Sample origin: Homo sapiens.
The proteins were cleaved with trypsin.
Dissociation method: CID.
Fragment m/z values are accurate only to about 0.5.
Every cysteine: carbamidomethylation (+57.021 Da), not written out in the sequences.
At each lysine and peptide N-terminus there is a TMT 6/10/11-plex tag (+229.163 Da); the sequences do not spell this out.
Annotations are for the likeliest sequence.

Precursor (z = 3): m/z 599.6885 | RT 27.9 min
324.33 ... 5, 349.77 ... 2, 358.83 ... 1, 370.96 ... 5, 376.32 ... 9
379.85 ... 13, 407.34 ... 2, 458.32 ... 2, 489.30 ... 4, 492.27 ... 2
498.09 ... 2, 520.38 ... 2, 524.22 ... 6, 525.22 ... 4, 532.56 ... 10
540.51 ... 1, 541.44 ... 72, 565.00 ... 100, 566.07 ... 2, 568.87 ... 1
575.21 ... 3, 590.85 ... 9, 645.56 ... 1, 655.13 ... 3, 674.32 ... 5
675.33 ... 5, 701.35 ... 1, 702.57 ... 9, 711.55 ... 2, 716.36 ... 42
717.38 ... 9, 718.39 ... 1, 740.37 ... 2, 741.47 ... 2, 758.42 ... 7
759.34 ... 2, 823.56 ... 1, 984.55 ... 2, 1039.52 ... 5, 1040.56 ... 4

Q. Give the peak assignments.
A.
541.44 → y8^2
716.36 → b5
379.85 → y5^2
532.56 → y8-H2O^2
717.38 → b5 M+1
702.57 → b12-H2O^2
376.32 → y1
758.42 → y5
1039.52 → b8
1040.56 → b8 M+1
489.30 → y2
520.38 → b8^2
759.34 → y5 M+1
984.55 → y7

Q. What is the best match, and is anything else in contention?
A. SIQSAPPEPATLK
Match confidence: near certain

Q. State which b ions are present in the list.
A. b5 and b8.

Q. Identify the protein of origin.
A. Calpastatin (CAST, P20810), residues 414 to 426.

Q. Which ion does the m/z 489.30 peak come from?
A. For m/z 489.30, the assignment is y2: the last 2 residues (LK), charge 1+.

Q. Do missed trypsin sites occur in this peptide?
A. There are none.